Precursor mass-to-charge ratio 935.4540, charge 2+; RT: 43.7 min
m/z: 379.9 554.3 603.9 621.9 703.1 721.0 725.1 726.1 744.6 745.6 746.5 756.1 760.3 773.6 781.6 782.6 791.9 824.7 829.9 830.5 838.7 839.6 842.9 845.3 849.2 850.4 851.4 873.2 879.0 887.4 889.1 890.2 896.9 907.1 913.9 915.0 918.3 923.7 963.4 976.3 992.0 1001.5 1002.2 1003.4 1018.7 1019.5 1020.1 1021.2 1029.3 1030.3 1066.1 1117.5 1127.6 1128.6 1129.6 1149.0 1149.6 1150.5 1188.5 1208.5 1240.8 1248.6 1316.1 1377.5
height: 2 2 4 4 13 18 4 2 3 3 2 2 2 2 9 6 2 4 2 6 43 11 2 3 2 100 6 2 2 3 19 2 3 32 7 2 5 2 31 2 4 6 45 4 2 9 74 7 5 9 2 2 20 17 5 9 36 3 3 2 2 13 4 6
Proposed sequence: TYDIEVWIPAQDTYR
Match probability: 99%
PTMs: none
Formula: C86H124N20O27
Calculated monoisotopic mass: 1868.8945 Da
Explained intensity: 56%
Cleavages seen: 9 of 14
Organism: Trichococcus patagoniensis
Precursor neutral mass: 1868.893 Da
Stretches of unproven order: T1-D3, D12-R15
Fragment annotation: 379.9 b3, 554.3 y4, 703.1 b6-H2O, 721.0 b6, 850.4 y7, 851.4 y7 13C, 889.1 b7-H2O, 890.2 b7-H2O 13C, 907.1 b7, 963.4 y8, 1020.1 b8, 1021.2 b8 13C, 1117.5 b9, 1149.6 y9, 1150.5 y9 13C, 1188.5 b10, 1248.6 y10, 1377.5 y11

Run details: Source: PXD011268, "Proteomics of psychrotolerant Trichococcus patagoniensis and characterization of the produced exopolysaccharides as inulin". The sample derives from Trichococcus patagoniensis. Recorded for this sample: strain: DSM 18806T; material: cells; treatment: growth at 30 °C; extract: French press lysate, in-gel tryptic digest; fraction: gel slice b. Protease: trypsin. Instrument: LTQ Orbitrap (fragmentation by CID). Fragment masses are of low resolution, good to about 0.5 m/z.